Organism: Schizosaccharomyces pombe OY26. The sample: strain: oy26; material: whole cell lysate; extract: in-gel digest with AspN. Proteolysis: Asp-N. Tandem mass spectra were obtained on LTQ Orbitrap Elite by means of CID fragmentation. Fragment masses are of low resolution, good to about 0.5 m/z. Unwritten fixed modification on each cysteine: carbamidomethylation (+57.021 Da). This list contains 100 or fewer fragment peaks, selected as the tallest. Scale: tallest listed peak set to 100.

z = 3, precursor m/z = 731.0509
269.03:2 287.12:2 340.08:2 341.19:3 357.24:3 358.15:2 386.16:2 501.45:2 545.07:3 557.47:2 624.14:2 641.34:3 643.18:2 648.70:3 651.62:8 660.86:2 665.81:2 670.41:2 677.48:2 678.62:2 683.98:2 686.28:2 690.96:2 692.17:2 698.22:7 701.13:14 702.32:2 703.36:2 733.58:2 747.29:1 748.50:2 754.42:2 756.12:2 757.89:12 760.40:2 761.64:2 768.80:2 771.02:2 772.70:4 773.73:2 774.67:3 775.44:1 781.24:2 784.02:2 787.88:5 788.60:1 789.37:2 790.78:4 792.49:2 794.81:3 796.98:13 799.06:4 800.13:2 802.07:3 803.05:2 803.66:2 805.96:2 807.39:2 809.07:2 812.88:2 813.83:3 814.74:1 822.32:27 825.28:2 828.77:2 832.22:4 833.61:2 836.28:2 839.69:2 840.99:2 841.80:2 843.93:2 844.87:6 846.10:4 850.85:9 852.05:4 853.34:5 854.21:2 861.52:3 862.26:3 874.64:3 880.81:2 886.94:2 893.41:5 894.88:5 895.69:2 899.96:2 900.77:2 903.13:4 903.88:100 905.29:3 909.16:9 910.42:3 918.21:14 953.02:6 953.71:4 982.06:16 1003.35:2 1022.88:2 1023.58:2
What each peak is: y3 = 357.24 | y13(2+) = 701.13 | y14(2+) = 757.89 | y15(2+) = 822.32 | y16(2+) = 903.88 | b17-18(2+) = 909.16 | b17(2+) = 918.21
Suggested sequence: DNGVYELVNVSSRSNSLPLK [99%]
Formula: C94H155N27O33
Theoretical neutral mass: 2190.1281 Da
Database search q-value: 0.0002
Protein: Putative coatomer subunit alpha (SPBPJ4664.04, Q96WV5)
Protein positions: 394-413